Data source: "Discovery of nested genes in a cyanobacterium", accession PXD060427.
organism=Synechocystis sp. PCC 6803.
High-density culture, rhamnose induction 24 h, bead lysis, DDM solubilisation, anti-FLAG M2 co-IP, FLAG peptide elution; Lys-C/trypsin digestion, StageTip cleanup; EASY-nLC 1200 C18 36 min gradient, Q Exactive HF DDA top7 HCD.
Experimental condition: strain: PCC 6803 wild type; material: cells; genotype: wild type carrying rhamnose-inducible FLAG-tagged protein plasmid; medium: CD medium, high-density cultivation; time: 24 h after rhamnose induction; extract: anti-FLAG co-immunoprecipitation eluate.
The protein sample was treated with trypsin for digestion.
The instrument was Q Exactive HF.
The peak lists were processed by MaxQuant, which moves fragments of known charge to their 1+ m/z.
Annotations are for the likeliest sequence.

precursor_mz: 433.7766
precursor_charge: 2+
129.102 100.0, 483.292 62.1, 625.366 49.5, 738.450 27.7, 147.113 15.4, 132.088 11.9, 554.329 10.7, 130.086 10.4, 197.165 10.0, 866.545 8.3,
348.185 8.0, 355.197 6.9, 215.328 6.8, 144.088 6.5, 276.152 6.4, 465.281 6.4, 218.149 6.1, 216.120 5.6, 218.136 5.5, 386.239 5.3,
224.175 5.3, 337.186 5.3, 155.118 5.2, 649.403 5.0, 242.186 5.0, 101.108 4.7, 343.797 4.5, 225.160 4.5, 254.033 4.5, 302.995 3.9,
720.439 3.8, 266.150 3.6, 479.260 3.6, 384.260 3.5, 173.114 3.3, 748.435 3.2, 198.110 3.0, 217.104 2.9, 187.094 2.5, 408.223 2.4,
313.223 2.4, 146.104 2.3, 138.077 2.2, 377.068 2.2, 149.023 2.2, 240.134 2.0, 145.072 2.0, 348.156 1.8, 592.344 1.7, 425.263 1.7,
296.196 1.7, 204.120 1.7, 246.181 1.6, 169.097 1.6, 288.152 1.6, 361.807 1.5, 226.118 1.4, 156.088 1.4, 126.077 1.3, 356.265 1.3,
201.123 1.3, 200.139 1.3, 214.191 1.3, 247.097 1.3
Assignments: y1 +K (147.113), y2 +A (218.149), y4 +PA (386.239), y5 +P (483.292), y6 +A (554.329), y7 +A (625.366), y8 +L (738.450), b2 +KL (242.186), b3 +A (313.223), b4 +A (384.260), b7 +PPA (649.403), b8 +A (720.439), y1-H2O (129.102), y1-NH3 (130.086), y2-H2O (200.139), y2-NH3 (201.123), b2-H2O (224.175), b2-NH3 (225.160), b3-NH3 (296.196), a1 (101.108), a2 (214.191), a4 (356.265), p-NH3++ (425.263), p (866.545), int AP (169.097), int AAP (240.134), int APP (266.150), int AAPP (337.186)
Assignment: KLAAPPAAK 99%
PTMs: none; Molecular formula: C40H71N11O10; Calculated monoisotopic mass: 865.5385 Da; Matched intensity: 72%; Backbone bonds with an ion: 7 of 8; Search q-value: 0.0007; Species: Synechocystis sp.; Precursor neutral mass: 865.539 Da